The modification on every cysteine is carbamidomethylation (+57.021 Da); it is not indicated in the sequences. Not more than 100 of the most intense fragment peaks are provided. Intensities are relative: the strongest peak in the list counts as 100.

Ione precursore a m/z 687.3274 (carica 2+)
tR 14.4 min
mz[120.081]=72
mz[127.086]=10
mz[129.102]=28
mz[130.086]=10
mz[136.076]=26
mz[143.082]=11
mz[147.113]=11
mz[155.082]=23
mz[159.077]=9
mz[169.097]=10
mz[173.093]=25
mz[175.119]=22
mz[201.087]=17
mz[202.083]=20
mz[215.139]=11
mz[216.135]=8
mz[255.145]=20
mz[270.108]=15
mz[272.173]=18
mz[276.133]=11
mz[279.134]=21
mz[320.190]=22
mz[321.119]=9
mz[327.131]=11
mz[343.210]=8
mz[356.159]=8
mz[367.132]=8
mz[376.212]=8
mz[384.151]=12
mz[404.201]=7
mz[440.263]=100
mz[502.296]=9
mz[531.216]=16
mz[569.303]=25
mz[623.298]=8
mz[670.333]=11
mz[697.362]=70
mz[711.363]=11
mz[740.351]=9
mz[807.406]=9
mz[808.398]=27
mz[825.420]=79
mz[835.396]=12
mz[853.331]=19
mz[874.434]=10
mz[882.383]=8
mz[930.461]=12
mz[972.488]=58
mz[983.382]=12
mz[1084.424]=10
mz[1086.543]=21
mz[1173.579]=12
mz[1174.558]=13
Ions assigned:
| m/z | ion |
|---|---|
| 440.263 | y4 |
| 825.420 | y7 |
| 120.081 | imm. F |
| 697.362 | y6 |
| 972.488 | y8 |
| 808.398 | y7-NH3 |
| 173.093 | a2 |
| 569.303 | y5 |
| 175.119 | y1 |
| 1086.543 | y9 |
| 202.083 | SN internal |
| 255.145 | y2-NH3 |
| 272.173 | y2 |
| 201.087 | b2 |
| 531.216 | b5-H2O |
| 270.108 | b3-H2O |
| 1173.579 | y10 |
| 384.151 | b4-H2O |
| 276.133 | FQ internal |
| 169.097 | PA internal |
| 807.406 | y7-H2O |
| 159.077 | AS internal |
| 343.210 | y3 |
Proposed peptides:
1) EASNFQQEPAPR [almost certain]
Formula: C58H88N18O21
Error: +2.3 ppm
Explained intensity: 64%
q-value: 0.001
Specificity: one end was not made by the enzyme

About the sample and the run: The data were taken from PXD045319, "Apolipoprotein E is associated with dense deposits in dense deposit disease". The biological source of the sample is Homo sapiens. The sample: material: laser-microdissected glomeruli (FFPE kidney biopsy). The peptides come from proteins digested with trypsin.